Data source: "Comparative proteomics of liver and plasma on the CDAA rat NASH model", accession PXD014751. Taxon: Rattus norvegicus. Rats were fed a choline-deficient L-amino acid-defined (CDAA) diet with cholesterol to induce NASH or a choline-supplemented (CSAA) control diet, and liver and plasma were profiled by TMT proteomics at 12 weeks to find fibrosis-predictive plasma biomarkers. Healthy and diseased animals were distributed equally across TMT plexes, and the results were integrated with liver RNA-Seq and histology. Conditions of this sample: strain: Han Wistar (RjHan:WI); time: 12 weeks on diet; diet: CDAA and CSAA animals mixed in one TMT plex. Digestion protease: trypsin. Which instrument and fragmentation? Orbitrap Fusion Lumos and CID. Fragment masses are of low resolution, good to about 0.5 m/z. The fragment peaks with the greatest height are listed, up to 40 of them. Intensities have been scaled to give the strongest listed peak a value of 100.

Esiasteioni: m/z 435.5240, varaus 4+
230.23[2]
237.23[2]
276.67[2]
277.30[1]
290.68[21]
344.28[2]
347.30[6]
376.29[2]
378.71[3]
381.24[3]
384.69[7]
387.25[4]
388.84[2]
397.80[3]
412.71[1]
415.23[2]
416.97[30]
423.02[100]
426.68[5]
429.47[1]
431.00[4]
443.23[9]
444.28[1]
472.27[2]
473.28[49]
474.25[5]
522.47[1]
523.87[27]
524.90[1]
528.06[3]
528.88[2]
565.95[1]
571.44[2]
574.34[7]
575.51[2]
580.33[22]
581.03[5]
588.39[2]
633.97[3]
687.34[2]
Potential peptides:
  (tmt)-GGVHLTK(tmt)DPK(tmt) | very strong
Modifications: a TMT 6/10/11-plex tag on the N-terminus, a TMT 6/10/11-plex tag on K7 and a TMT 6/10/11-plex tag on K10
Monoisotopic mass: 1738.0710 Da
Mass error: -2.4 ppm
Matched intensity: 72%
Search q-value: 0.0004
Order taken from the database: G1-G2, K7-D8, P9-K10
Peak identities: b(4)++ = 290.68, b(2)+ = 344.28, b(5)++ = 347.30, b(6)++ = 397.80, a(3)+ = 415.23, b(8)+++ = 423.02, b(3)+ = 443.23, b(3)+ isotope = 444.28, y(2)+ = 473.28, y(2)+ isotope = 474.25, y(5)++ = 523.87, b(4)+ or y(6)++ = 580.33, b(8)++ = 633.97